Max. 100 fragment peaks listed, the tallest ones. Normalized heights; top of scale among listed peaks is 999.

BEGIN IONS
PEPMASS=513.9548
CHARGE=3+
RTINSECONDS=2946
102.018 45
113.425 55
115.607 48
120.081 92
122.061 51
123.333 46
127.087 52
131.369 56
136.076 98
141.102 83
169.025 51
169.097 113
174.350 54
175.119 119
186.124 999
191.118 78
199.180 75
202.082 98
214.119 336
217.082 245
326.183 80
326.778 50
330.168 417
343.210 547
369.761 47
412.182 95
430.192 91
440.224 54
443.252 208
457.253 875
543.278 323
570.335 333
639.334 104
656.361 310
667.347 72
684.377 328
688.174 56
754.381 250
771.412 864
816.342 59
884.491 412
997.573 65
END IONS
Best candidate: NVSELIISNLNPAR [99%]
Formula: C66H114N20O22
Calculated monoisotopic mass: 1538.8417 Da
Intensity explained: 88%
Labelled peaks: 141.102 is int. PA-CO, 169.097 is int. PA, 175.119 is y(1), 186.124 is a(2), 202.082 is int. SN, 214.119 is b(2), 217.082 is int. SE, 326.183 is y(3)-NH3, 330.168 is int. SEL, 343.210 is y(3), 412.182 is b(4)-H2O, 430.192 is b(4), 440.224 is y(4)-NH3, 443.252 is int. SELI, 457.253 is y(4), 543.278 is b(5), 570.335 is y(5), 639.334 is b(6)-NH3, 656.361 is b(6), 667.347 is y(6)-NH3, 684.377 is y(6), 754.381 is y(7)-NH3, 771.412 is y(7), 884.491 is y(8), 997.573 is y(9)

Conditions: Species: Homo sapiens. Conditions of this sample: strain: U2OS; material: cells; method: Q Exactive HF; fraction: F6. Peptides were generated by digestion with trypsin. Precursors were fragmented using HCD.